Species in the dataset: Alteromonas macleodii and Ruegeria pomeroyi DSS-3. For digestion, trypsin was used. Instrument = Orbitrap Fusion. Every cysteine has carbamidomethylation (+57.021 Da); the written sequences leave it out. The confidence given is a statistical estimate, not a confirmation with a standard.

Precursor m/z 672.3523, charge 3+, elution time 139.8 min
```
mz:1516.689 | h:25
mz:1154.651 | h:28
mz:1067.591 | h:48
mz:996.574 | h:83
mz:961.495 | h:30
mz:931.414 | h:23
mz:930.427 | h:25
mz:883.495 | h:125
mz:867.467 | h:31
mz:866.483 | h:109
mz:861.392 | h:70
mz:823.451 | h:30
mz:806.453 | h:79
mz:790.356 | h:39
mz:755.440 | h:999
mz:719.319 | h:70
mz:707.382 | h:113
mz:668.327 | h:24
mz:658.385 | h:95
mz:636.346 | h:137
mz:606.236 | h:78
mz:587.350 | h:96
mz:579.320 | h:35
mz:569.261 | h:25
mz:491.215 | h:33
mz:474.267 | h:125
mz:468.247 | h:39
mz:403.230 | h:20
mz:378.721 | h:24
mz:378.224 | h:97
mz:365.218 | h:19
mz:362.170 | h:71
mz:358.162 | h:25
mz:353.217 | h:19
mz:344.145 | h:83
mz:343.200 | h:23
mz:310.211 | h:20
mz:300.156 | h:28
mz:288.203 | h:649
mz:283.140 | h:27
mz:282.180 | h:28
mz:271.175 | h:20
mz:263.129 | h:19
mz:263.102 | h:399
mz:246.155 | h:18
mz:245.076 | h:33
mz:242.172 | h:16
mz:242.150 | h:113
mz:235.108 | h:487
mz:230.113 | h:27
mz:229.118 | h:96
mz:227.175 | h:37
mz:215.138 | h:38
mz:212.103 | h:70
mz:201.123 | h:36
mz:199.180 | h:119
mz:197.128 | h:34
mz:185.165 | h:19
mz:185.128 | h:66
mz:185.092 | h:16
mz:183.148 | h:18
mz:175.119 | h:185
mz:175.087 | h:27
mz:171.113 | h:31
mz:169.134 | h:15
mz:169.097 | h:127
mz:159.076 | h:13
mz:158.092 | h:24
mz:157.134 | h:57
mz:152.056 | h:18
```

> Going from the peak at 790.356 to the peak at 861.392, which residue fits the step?
Peak-to-peak difference 71.036; matches alanine (A), residue mass 71.037.

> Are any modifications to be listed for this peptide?
Negative.

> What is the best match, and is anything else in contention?
DFVEDIAASALQPAIADLR 0.99

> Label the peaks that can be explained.
157.134,int. IA-CO
158.092,y1-NH3
159.076,int. AS
169.097,int. PA
175.119,y1
185.128,int. IA
201.123,int. VE-CO
212.103,int. AAS-H2O
229.118,int. VE
230.113,int. AAS
235.108,a2
242.150,int. LQ
245.076,int. ED
263.102,b2
271.175,y2-NH3
282.180,int. PAI
288.203,y2
300.156,int. DIA
343.200,int. IAAS
344.145,int. VED
353.217,int. PAIA
358.162,int. EDI
362.170,b3
378.224,y7^2+
403.230,y3
468.247,int. PAIAD
474.267,y4
491.215,b4
587.350,y5
606.236,b5
658.385,y6
719.319,b6
755.440,y7
790.356,b7
861.392,b8
883.495,y8
930.427,b9-H2O
996.574,y9
1154.651,y11
Apparently also in the isolation window: TAPLVAQAGADVLVAGSAVFR (3+), giving y5 579.320, y6 636.346, y7 707.382, y8 806.453